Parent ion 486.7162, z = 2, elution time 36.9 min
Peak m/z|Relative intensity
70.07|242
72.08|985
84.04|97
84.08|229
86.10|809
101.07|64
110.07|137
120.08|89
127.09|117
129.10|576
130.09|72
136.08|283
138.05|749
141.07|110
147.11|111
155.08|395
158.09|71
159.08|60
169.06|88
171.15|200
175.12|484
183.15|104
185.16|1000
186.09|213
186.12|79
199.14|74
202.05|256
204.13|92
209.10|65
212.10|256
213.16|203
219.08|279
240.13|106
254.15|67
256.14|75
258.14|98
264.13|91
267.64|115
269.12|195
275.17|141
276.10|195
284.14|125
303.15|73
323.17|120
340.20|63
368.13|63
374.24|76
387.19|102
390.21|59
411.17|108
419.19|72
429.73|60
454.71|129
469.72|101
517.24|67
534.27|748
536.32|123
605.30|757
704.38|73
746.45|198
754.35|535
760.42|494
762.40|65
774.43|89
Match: AM(ox)GYPFDR
ID confidence: 0.50
Alternatives: SMGYPFDR (0.10); anything else (0.40)
Assignments for the leading candidate: 70.07 immonium P, 120.08 immonium F, 136.08 immonium Y, 155.08 b2-CH4SO, 158.09 y1-NH3, 175.12 y1, 212.10 b3-CH4SO, 219.08 b2, 267.64 y4^2+, 276.10 b3, 368.13 M(ox)GY internal, 454.71 parent-CH4SO^2+, 517.24 y4-NH3, 534.27 y4, 754.35 y6

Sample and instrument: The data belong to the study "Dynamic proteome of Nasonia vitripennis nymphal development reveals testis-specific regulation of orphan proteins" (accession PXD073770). The sample analysed here came from Nasonia vitripennis. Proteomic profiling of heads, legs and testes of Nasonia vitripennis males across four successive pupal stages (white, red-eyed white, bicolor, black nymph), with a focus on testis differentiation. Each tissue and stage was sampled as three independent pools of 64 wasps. The digesting enzyme was trypsin. Tandem mass spectra were obtained on Q Exactive HF.